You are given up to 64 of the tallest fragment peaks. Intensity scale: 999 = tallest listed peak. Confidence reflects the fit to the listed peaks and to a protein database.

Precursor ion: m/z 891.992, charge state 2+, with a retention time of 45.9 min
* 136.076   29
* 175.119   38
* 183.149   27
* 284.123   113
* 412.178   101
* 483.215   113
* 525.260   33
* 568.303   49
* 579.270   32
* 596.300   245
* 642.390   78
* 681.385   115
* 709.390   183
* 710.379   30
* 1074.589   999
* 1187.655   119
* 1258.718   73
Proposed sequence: LPGEQAIPAYTPSIAVR
Confidence: fairly high, 90%
Also possible: none
Share of listed intensity explained: 99%; Protein: ATPase (RAM_06020, A0A9R0NS93); Species: Amycolatopsis mediterranei; Precursor neutral mass: 1781.969 Da; Residues the ladder does not order: L1-Q5, P8-T11, P12-V16
Explained peaks: immonium Y (136.076) | y1 (175.119) | a2 (183.149) | internal PGE (284.123) | internal PGEQ (412.178) | internal PGEQA (483.215) | b5 (525.260) | a6 (568.303) | b6-NH3 (579.270) | b6 (596.300) | y6 (642.390) | a7 (681.385) | b7 (709.390) | y10 (1074.589) | y11 (1187.655) | y12 (1258.718)

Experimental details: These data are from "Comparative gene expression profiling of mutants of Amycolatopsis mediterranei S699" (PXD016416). Taxonomy: Amycolatopsis mediterranei S699. The sample: material: cells. Digested with trypsin. The peptides were measured on Q Exactive.